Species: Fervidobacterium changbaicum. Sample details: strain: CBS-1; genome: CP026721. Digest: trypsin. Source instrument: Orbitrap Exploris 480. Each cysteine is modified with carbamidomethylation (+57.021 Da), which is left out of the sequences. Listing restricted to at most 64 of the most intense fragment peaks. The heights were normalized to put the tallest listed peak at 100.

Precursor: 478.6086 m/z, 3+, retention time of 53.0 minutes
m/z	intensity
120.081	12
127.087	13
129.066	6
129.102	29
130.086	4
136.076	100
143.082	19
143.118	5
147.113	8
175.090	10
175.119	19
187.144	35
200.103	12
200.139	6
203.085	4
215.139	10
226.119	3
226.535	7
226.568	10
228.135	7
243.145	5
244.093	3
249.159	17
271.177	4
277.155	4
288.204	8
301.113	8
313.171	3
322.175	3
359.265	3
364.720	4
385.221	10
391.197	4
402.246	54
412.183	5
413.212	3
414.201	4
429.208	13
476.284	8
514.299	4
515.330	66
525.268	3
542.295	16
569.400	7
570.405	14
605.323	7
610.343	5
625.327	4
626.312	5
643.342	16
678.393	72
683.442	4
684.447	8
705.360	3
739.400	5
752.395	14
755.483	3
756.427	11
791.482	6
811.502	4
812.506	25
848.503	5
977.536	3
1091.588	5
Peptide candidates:
* TLKNEGLYINIR, 99%
Modifications: none | Monoisotopic mass: 1432.8038 Da | Precursor mass error: +0.1 ppm | Explained intensity: 65% | Bonds covered: 10 of 11 | From protein: 8-amino-7-ketopelargonate synthase (CBS1_05690, A0ABX5QS44) | Residues: 13-24 | Organism: Fervidobacterium changbaicum | Observed mass: 1432.804 Da | Residues the ladder does not order: T1-L2
Matched peaks: Imm-Y at 136.076 | y1 at 175.119 | a2 at 187.144 | IN-CO internal at 200.139 | b2 at 215.139 | IN internal at 228.135 | KN internal at 243.145 | NE internal at 244.093 | LY-CO internal at 249.159 | y2-NH3 at 271.177 | LY internal at 277.155 | y2 at 288.204 | NEG internal at 301.113 | b6-H2O++ at 313.171 | b6++ at 322.175 | y3-NH3 at 385.221 | YIN internal at 391.197 | y3 at 402.246 | NEGL internal at 414.201 | KNEG internal at 429.208 | y4 at 515.330 | y10++ at 610.343 | b6-H2O at 625.327 | b6-NH3 at 626.312 | b6 at 643.342 | y5 at 678.393 | b7-NH3 at 739.400 | b7 at 756.427 | y6 at 791.482 | y7 at 848.503 | y8 at 977.536 | y9 at 1091.588